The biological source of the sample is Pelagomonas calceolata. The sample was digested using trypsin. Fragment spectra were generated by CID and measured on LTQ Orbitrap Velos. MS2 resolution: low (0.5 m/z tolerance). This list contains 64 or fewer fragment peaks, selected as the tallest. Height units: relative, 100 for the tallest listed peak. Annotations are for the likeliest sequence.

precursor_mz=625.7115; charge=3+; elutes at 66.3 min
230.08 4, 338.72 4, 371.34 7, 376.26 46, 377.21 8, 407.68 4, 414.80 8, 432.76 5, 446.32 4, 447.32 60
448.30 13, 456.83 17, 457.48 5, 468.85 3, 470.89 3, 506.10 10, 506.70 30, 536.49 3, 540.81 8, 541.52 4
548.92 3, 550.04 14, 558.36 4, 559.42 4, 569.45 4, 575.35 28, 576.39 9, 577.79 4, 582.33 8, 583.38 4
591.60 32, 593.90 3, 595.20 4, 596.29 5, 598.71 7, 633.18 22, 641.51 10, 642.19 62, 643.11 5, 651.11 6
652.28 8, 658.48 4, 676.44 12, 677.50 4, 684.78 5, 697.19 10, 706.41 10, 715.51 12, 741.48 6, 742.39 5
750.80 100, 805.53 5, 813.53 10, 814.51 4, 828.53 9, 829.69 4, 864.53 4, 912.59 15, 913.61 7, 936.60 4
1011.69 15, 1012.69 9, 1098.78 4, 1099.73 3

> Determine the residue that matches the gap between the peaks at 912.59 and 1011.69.
The gap equals 99.10 and corresponds to valine (V), which has a residue mass of 99.07.

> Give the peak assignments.
y1 at 376.26; y2 at 447.32; y3 at 575.35; y4 at 676.44; y4++ at 338.72; y6 at 864.53; y6++ at 432.76; y9++ at 596.29; b5 at 813.53; b6 at 912.59; b6++ at 456.83; b7 at 1011.69; b7++ at 506.70; b8 at 1098.78; b8++ at 550.04; b12++ at 750.80; y3-NH3 at 558.36; y4-H2O at 658.48; b8-H2O++ at 540.81; b9-H2O++ at 591.60; b10-H2O++ at 642.19; b12-H2O++ at 741.48; y1 isotope at 377.21; y2 isotope at 448.30; y3 isotope at 576.39; y4 isotope at 677.50; b5 isotope at 814.51; b6 isotope at 913.61; b7 isotope at 1012.69; b8 isotope at 1099.73

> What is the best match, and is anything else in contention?
1. [TMT6plex]-LVLEEVVSTTQAK[TMT6plex] [very strong, 99%]

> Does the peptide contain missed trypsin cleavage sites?
No missed sites.

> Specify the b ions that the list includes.
b5, b6, b7, b8 and b12.

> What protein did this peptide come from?
MI domain-containing protein (PCAL00307_LOCUS2733, A0A7S4E3U3), residues 345 to 357.